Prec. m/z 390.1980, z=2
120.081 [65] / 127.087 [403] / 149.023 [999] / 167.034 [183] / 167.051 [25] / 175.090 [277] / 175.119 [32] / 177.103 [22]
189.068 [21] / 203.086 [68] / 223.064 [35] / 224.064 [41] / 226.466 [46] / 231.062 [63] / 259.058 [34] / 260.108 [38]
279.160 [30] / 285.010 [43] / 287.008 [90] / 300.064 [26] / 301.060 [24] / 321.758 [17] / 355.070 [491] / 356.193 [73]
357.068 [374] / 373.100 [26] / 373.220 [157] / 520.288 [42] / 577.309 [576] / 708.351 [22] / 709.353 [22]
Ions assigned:
- y1+, 175.12
- y3+, 373.22
- y4+, 520.29
- y5+, 577.31
- y6+, 708.35
- b2+, 203.09
- b3+, 260.11
- y3-NH3+, 356.19
- a2+, 175.09
- immonium F, 120.08
Assignment: AMGFPTR
P(correct): 99%
Not ruled out: none in contention
Modifications: none
Monoisotopic mass: 778.3796 Da
Intensity explained: 31%
Backbone bonds with an ion: 5 of 6
Measured neutral mass: 778.381 Da

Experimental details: FLAG immunoprecipitation from cell lysates; reduction with TCEP, alkylation with iodoacetamide, trypsin digestion 16 h at 37 °C, C18 cleanup; LC-MS/MS on Orbitrap, Proteome Discoverer results. Conditions of this sample: organism: Mycobacterium smegmatis; material: cell lysate immunoprecipitate; treatment: anti-FLAG pull-down; time: 12 h growth. The digestion used trypsin. Peptides were fragmented with HCD and the spectra were recorded on orbitrap.